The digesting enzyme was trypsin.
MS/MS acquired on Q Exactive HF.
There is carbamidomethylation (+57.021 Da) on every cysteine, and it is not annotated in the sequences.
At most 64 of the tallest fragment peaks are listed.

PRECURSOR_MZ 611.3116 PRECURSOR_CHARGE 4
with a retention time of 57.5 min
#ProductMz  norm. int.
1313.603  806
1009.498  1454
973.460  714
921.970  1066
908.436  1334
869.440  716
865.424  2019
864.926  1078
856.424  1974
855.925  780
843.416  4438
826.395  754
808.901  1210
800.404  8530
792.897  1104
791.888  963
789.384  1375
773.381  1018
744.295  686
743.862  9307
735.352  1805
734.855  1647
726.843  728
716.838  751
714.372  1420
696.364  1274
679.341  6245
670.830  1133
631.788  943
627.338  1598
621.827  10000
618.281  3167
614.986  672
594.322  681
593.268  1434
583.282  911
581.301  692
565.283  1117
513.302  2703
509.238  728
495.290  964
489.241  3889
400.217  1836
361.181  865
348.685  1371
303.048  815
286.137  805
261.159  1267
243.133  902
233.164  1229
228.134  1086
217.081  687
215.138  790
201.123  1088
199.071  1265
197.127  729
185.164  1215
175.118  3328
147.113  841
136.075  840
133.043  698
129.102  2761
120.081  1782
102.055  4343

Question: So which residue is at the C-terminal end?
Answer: R, arginine.

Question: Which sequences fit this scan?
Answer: KAAELNSELEDLRNQLEQADR
Conf.: very high, 99%

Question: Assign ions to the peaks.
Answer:
* 175.12 = y1
* 361.18 = y3
* 489.24 = y4
* 618.28 = y5
* 973.46 = y8
* 565.28 = y9^2
* 621.83 = y10^2
* 679.34 = y11^2
* 743.86 = y12^2
* 800.40 = y13^2
* 864.93 = y14^2
* 908.44 = y15^2
* 400.22 = b4
* 513.30 = b5
* 627.34 = b6
* 714.37 = b7
* 843.42 = b8
* 856.42 = b15^2
* 670.83 = y11-NH3^2
* 734.86 = y12-H2O^2
* 735.35 = y12-NH3^2
* 791.89 = y13-NH3^2
* 855.93 = y14-H2O^2
* 495.29 = b5-H2O
* 696.36 = b7-H2O
* 348.69 = b7-H2O^2
* 826.40 = b8-NH3
* 199.07 = internal SE-H2O
* 215.14 = internal EL-CO
* 217.08 = internal SE
* 228.13 = internal LN
* 243.13 = internal EL
* 102.06 = imm E
* 865.42 = y14^2 isotope

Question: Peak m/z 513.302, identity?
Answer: m/z: 513.302 | Ion: b5 | Description: the first 5 residues (KAAEL), charge 1+

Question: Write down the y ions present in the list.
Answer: y1, y3, y4, y5, y8, y9, y10, y11, y12, y13, y14 and y15.

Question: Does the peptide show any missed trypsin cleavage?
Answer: Yes, 2; the enzyme did not cut after K1 and R13.

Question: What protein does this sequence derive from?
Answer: Myosin heavy chain, striated muscle-like isoform X1 (LOC116299520, A0A6P8IE54, Actinia tenebrosa), residues 1667 to 1687.